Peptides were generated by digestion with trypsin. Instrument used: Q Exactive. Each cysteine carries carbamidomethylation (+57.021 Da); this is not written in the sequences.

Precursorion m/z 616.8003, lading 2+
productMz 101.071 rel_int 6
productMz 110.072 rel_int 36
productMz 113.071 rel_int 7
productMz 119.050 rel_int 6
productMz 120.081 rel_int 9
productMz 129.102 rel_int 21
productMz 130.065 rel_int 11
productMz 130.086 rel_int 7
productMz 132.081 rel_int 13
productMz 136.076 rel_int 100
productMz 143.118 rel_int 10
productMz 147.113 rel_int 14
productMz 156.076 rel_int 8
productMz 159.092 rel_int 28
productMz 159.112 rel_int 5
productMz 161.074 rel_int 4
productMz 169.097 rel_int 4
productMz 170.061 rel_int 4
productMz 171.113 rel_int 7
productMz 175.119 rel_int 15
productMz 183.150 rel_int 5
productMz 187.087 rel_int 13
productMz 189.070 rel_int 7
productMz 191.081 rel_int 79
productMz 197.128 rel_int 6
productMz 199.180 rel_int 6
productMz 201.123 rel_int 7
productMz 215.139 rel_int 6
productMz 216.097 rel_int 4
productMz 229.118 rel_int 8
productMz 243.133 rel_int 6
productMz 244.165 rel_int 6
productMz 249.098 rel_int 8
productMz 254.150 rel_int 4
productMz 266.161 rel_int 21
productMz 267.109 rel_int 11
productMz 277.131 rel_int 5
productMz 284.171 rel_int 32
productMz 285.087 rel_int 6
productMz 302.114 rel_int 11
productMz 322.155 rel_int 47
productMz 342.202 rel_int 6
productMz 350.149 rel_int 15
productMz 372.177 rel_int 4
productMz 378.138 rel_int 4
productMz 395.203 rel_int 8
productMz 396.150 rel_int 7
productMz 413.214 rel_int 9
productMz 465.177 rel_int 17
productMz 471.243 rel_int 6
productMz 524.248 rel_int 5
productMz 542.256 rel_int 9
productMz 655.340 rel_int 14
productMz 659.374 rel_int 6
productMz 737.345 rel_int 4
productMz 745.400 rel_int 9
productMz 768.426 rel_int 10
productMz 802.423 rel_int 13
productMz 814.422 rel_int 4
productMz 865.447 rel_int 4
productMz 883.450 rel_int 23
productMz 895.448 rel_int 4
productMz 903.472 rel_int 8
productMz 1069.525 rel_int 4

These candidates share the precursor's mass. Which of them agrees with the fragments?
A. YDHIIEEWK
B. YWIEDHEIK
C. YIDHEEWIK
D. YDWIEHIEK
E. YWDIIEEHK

Candidate E.

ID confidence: 99%
Peak labels:
mz,ion
147.11,y1
284.17,y2
413.21,y3
542.26,y4
655.34,y5
768.43,y6
883.45,y7
1069.53,y8
350.15,b2
465.18,b3
129.10,y1-H2O
130.09,y1-NH3
266.16,y2-H2O
395.20,y3-H2O
524.25,y4-H2O
865.45,y7-H2O
322.16,a2
201.12,internal DI-CO
215.14,internal IE-CO
229.12,internal DI
243.13,internal IE
249.10,internal EH-H2O
267.11,internal EH
302.11,internal WD
342.20,internal DII
372.18,internal IEE
378.14,internal EEH-H2O
396.15,internal EEH
471.24,internal DIIE
110.07,imm(H)
136.08,imm(Y)
159.09,imm(W)